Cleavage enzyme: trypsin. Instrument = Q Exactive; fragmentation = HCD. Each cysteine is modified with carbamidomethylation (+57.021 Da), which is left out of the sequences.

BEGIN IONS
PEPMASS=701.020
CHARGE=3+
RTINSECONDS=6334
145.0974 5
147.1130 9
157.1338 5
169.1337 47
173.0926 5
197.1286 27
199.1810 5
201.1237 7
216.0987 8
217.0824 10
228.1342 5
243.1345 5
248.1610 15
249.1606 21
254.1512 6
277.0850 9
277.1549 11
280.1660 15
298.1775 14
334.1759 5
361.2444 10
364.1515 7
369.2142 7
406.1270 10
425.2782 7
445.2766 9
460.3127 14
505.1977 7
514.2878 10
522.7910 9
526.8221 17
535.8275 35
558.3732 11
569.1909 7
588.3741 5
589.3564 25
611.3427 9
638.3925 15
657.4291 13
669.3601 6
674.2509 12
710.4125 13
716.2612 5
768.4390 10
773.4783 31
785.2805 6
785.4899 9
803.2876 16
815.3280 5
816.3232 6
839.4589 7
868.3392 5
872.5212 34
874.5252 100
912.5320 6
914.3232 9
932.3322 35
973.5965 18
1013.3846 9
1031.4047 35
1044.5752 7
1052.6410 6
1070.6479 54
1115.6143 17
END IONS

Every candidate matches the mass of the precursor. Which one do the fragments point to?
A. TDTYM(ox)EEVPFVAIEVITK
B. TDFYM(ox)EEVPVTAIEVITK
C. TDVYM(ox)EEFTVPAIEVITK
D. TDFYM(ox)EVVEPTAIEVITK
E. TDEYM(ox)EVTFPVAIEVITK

Answer: B
Counting the matched b and y ions gives 7 for A, 16 for B, 10 for C, 11 for D and 8 for E.

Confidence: firm, 99%
Identified fragments: internal TA-CO 145.0974 | y1 147.1130 | internal VP-CO 169.1337 | internal TA 173.0926 | internal VP 197.1286 | internal VT 201.1237 | b2 217.0824 | internal IE 243.1345 | y2 248.1610 | internal M(ox)E 277.0850 | internal PVT-H2O 280.1660 | internal PVT 298.1775 | y3 361.2444 | b3 364.1515 | internal PVTA 369.2142 | internal M(ox)EE 406.1270 | y4 460.3127 | internal M(ox)EEV 505.1977 | y10-H2O²⁺ 526.8221 | y10²⁺ 535.8275 | internal YM(ox)EE 569.1909 | y5 589.3564 | internal PVTAIE 611.3427 | b5 674.2509 | y7 773.4783 | b6-H2O 785.2805 | b6 803.2876 | b7-CH4SO 868.3392 | y8 874.5252 | b7-H2O 914.3232 | b7 932.3322 | y9 973.5965 | b8-H2O 1013.3846 | b8 1031.4047 | y10-H2O 1052.6410 | y10 1070.6479